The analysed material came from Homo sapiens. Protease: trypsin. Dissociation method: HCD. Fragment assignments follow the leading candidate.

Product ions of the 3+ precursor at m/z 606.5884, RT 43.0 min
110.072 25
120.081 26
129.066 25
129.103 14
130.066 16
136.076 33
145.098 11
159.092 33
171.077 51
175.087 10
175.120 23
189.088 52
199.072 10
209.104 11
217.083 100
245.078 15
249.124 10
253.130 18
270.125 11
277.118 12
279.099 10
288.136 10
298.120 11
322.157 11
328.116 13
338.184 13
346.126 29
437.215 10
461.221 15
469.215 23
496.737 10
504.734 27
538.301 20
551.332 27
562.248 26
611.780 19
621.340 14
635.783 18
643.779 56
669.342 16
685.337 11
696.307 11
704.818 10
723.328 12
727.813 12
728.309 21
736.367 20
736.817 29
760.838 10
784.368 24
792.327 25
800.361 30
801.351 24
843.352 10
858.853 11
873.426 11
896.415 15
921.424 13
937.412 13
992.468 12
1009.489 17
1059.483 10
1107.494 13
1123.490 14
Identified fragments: y1+ +R at 175.120; y2+ +Y at 338.184; y4+ +SI at 538.301; y5+ +M[Oxidation] at 685.337; y6+ +D at 800.361; y7++ +H at 469.215; y8++ +A at 504.734; y9+ +D at 1123.490; y9++ at 562.248; y10++ +Y at 643.779; y11++ +W at 736.817; y13++ +DE at 858.853; b2+ +TD at 217.083; b3+ +E at 346.126; y5-CH4SO+ at 621.340; y6-CH4SO+ at 736.367; y7-CH4SO+ at 873.426; y7-CH4SO++ at 437.215; y9-CH4SO+ at 1059.483; y10-CH4SO++ at 611.780; y11-CH4SO++ at 704.818; y11-H2O++ at 727.813; y11-NH3++ at 728.309; b2-H2O+ at 199.072; b3-H2O+ at 328.116; a2+ at 189.088; internal AH at 209.104; internal DE at 245.078; internal YD at 279.099; imm. H at 110.072; imm. Y at 136.076; imm. W at 159.092
Peptide: TDEWYDAHDM[Oxidation]SIYR
ID confidence: 0.99
Chemical formula: C79H108N20O28S | Explained intensity: 59% | Bonds covered: 12 of 13 | Source protein: Kelch-like protein 10 (KLHL10, Q6JEL2) | Residues: 551-564 | Protein's organism: Homo sapiens | Observed mass: 1816.743 Da